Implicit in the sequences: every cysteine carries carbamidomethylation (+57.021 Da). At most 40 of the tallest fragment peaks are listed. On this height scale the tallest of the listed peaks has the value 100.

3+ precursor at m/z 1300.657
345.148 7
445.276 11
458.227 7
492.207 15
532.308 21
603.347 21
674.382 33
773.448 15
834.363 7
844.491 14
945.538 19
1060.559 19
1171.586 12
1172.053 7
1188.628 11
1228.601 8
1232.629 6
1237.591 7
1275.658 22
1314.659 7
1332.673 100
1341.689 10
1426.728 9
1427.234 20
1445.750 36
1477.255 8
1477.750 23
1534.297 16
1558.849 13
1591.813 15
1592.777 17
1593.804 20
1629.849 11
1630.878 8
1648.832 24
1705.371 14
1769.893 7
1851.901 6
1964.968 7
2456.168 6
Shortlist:
- FSQELNDLTGLAFRPGDDFFALIGSQDTAVAASGQLK - 0.99
PTMs: none | Molecular formula: C174H267N45O57 | Calculated monoisotopic mass: 3898.9377 Da | Cleavages seen: 19 of 36 | Taxon: Pseudomonas aeruginosa
Ions assigned:
345.148 7 unassigned
445.276 11 y4
458.227 7 SQEL internal
492.207 15 b4
532.308 21 y5
603.347 21 y6
674.382 33 y7
773.448 15 y8
834.363 7 b7
844.491 14 y9
945.538 19 y10
1060.559 19 y11
1171.586 12 y12-NH3
1172.053 7 unassigned
1188.628 11 y12
1228.601 8 unassigned
1232.629 6 y24^2+
1237.591 7 unassigned
1275.658 22 y13
1314.659 7 y14-H2O
1332.673 100 y14
1341.689 10 y26^2+
1426.728 9 y28^2+
1427.234 20 y28^2+ iso1
1445.750 36 y15
1477.255 8 y29^2+
1477.750 23 y29^2+ iso1
1534.297 16 unassigned
1558.849 13 y16
1591.813 15 unassigned
1592.777 17 unassigned
1593.804 20 unassigned
1629.849 11 unassigned
1630.878 8 unassigned
1648.832 24 unassigned
1705.371 14 unassigned
1769.893 7 unassigned
1851.901 6 unassigned
1964.968 7 unassigned
2456.168 6 unassigned

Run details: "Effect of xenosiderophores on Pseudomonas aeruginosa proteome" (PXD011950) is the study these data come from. The biological material was derived from Pseudomonas aeruginosa PAO1. Recorded for this sample: strain: PAO1; material: cell lysate; medium: iron-starvation medium. Digest: trypsin. The measurements were made on Q Exactive.